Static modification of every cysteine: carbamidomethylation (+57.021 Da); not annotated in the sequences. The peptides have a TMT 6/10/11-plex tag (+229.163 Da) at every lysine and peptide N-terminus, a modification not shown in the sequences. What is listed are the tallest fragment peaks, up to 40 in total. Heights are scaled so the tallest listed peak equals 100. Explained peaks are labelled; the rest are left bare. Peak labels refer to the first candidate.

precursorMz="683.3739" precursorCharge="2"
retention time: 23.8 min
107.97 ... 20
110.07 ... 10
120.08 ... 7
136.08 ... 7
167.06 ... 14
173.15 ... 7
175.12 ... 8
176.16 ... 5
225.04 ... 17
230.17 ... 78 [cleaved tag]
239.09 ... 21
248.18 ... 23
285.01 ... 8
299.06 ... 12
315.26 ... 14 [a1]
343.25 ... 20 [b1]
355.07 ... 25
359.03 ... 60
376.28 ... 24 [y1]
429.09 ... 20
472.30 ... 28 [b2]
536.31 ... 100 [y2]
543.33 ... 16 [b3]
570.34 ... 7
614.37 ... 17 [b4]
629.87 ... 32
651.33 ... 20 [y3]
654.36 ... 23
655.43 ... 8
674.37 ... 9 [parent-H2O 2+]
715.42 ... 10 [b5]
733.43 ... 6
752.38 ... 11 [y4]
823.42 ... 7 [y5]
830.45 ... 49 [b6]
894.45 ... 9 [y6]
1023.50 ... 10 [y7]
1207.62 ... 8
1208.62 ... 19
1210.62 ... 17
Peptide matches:
- LEAATDCK, 0.99
Modified residues: only the fixed ones | Calculated monoisotopic mass: 1364.7375 Da | Mass error: -3.1 ppm | Share of listed intensity explained: 52% | Cleavages seen: 7 of 7 | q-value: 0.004 | Protein match: Arginine kinase (Q9NH48) | Protein positions: 17-24 | Order taken from the database: none

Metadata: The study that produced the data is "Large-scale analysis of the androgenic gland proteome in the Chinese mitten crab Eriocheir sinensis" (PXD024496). Species: Eriocheir sinensis. Proteome profiling of the androgenic gland of the Chinese mitten crab, part of a genome project that combined multiple omics to study sexual development. Androgenic gland samples from three crabs were analysed with no experimental groups. Conditions of this sample: material: androgenic gland. Digestion of the proteins employed trypsin. Data were collected with HCD fragmentation on Q Exactive HF.